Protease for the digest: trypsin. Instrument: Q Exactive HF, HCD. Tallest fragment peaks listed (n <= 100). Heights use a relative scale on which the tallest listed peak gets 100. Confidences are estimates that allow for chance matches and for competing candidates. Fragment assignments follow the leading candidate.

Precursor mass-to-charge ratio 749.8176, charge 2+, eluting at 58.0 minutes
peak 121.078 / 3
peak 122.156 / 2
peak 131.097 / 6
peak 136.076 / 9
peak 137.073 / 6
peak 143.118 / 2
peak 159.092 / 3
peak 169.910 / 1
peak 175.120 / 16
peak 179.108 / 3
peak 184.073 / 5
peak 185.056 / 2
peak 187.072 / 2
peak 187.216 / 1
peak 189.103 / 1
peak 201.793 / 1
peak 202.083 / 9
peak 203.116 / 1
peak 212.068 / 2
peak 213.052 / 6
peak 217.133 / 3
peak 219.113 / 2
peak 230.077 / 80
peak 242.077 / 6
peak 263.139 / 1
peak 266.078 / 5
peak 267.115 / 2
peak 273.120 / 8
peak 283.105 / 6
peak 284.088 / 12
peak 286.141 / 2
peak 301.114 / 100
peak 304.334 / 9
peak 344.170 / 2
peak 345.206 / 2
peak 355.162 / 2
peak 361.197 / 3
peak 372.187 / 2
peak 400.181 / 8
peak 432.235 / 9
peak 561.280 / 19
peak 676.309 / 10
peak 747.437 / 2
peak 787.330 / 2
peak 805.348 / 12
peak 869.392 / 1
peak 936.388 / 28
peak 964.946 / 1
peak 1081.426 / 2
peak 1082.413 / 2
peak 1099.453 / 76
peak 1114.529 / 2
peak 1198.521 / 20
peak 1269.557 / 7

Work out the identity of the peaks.
b3+ at 301.114; b2+ at 230.077; y8+ at 1099.453; y7+ at 936.388; y9+ at 1198.521; y4+ at 561.280; y1+ at 175.120; b3-NH3+ at 284.088; y6+ at 805.348; y5+ at 676.309; y3+ at 432.235; imm. Y at 136.076; a2+ at 202.083; b4+ at 400.181; a3+ at 273.120; y10+ at 1269.557; b3-H2O+ at 283.105; b2-NH3+ at 213.052; y2+ at 361.197; imm. W at 159.092; y2-NH3+ at 344.170; a4+ at 372.187; b2-H2O+ at 212.068; y6-H2O+ at 787.330; int DAV at 286.141; int DA at 187.072; int VY at 263.139

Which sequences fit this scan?
NDAVYMEDEAWR - confident

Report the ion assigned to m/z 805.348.
m/z 805.348 is assigned as y6+, that is, the last 6 residues (EDEAWR), charge 1+.

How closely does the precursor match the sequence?
Calc. m/z 749.8170, error +0.8 ppm.